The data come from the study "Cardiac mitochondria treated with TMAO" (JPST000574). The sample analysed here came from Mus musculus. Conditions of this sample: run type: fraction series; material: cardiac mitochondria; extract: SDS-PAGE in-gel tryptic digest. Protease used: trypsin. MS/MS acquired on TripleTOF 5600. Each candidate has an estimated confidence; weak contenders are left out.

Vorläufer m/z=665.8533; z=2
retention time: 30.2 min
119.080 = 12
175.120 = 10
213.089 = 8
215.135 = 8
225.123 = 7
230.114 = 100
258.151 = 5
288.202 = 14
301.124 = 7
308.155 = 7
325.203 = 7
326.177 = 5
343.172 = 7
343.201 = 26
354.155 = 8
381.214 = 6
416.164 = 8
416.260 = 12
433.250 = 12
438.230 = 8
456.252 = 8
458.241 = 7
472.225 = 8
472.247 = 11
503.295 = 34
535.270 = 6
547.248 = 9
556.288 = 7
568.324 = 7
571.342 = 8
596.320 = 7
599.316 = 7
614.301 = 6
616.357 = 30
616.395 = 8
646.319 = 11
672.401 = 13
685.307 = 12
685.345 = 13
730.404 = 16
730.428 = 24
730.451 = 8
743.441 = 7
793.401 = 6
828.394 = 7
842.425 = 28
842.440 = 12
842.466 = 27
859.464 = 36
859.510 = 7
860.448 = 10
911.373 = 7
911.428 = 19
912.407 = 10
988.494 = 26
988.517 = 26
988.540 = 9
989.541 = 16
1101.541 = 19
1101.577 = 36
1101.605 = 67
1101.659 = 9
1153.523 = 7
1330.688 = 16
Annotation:
| m/z | ion |
|---|---|
| 175.120 | y1 |
| 288.202 | y2 |
| 416.260 | y3 |
| 503.295 | y4 |
| 730.428 | y6 |
| 859.464 | y7 |
| 988.517 | y8 |
| 1101.577 | y9 |
| 230.114 | b2 |
| 343.201 | b3 |
| 472.247 | b4 |
| 828.394 | b7 |
| 842.440 | y7-NH3 |
| 213.089 | b2-NH3 |
| 326.177 | b3-NH3 |
Peptide matches:
  TQLEENISQLR, near certain
Mods: none
Formula: C55H95N17O21
Error: +2.4 ppm
Explained intensity: 38%
Bond coverage: 8 of 10
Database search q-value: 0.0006
From protein: MICOS complex subunit Mic26 (Apoo, Q9DCZ4)
Taxon: Mus musculus